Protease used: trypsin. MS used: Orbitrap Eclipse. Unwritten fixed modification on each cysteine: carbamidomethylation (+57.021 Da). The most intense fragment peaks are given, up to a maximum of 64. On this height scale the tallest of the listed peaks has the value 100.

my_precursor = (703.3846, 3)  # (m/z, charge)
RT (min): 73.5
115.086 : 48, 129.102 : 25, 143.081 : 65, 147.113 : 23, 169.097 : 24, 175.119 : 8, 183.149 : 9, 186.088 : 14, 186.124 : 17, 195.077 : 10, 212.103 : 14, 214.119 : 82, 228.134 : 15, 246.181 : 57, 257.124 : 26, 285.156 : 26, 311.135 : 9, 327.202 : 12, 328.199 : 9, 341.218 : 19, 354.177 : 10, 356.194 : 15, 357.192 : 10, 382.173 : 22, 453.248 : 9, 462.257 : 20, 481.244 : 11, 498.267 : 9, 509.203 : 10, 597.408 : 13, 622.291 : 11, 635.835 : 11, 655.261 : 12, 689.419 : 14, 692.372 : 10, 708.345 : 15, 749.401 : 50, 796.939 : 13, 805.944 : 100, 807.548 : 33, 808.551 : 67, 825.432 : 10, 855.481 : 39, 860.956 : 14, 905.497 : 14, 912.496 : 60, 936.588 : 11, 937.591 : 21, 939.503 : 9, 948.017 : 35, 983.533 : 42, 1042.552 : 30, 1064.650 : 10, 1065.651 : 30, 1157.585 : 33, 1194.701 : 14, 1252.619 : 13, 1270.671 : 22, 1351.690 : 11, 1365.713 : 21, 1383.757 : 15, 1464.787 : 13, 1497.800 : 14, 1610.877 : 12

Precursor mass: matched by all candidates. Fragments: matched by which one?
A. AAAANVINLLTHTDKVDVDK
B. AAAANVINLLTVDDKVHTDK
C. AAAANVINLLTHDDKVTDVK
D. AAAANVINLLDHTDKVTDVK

(D)
Series b and y, matched ions: 18 for A, 18 for B, 21 for C and 24 for D.

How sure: 99%
Fragment matches: 115.086 [a(2)]; 129.102 [y(1)-H2O]; 143.081 [b(2)]; 147.113 [y(1)]; 186.088 [internal AN]; 186.124 [a(3)]; 214.119 [b(3)]; 228.134 [internal IN]; 246.181 [y(2)]; 257.124 [internal AAN]; 285.156 [b(4)]; 327.202 [internal NVI]; 341.218 [internal INL]; 356.194 [internal AANV]; 382.173 [b(5)-NH3]; 453.248 [y(8)²⁺]; 462.257 [y(4)]; 481.244 [b(6)-NH3]; 498.267 [b(6)]; 635.835 [y(11)²⁺]; 689.419 [y(6)]; 692.372 [y(12)²⁺]; 749.401 [y(13)²⁺]; 796.939 [y(14)-H2O²⁺]; 805.944 [y(14)²⁺]; 855.481 [y(15)²⁺]; 905.497 [y(8)]; 912.496 [y(16)²⁺]; 939.503 [y(17)-NH3²⁺]; 948.017 [y(17)²⁺]; 983.533 [y(18)²⁺]; 1042.552 [y(9)]; 1157.585 [y(10)]; 1270.671 [y(11)]; 1383.757 [y(12)]; 1497.800 [y(13)]; 1610.877 [y(14)]